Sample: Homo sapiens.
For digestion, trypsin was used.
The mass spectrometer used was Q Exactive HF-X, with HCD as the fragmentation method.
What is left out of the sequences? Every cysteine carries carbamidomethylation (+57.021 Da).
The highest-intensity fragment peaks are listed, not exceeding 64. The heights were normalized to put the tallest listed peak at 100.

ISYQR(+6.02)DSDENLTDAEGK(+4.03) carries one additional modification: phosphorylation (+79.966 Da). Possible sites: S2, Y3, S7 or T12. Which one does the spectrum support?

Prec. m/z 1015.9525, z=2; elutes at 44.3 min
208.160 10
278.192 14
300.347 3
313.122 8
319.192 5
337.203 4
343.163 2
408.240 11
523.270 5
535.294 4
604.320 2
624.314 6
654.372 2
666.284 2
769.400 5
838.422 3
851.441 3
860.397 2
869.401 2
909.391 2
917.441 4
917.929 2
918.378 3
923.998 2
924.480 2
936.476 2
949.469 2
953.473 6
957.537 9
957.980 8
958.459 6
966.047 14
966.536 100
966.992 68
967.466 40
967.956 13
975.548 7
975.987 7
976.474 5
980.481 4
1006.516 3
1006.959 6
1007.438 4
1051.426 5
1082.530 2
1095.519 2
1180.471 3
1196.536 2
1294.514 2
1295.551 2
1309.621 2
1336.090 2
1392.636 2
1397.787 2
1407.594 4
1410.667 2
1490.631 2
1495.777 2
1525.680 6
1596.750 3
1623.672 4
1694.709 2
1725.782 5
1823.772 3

Answer: S7 (ISYQR(+6.02)DS(+79.97)DENLTDAEGK(+4.03)). On the basis of b(5) at 654.372 and b(6) at 769.400, the site that fits is S7, not Y3. What is seen for b(5) at 654.372 and b(6) at 769.400 fits S7 and does not fit S2. The site that agrees with y(6) at 624.314, y(9) at 980.481 and b(8) at 1051.426 is S7 and not T12.

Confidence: confident, 99%
Labelled peaks: 208.160 = y(2) +GK(+4.03); 337.203 = y(3) +E; 408.240 = y(4) +A; 523.270 = y(5) +D; 624.314 = y(6) +T; 851.441 = y(8) +NL; 980.481 = y(9) +E; 1095.519 = y(10) +D; 654.372 = b(5); 769.400 = b(6) +D; 1051.426 = b(8) +S(+79.97)D; 1180.471 = b(9) +E; 1294.514 = b(10) +N; 1407.594 = b(11) +L; 1623.672 = b(13) +TD; 1694.709 = b(14) +A; 1823.772 = b(15) +E; 319.192 = y(3)-H2O; 838.422 = b(7)-H3PO4; 918.378 = b(7)-H2O; 1196.536 = b(10)-H3PO4; 1309.621 = b(11)-H3PO4; 1410.667 = b(12)-H3PO4; 1490.631 = b(12)-H2O; 1525.680 = b(13)-H3PO4; 1596.750 = b(14)-H3PO4; 1725.782 = b(15)-H3PO4; 1006.959 = parent-H2O^2+; 1007.438 = parent-NH3^2+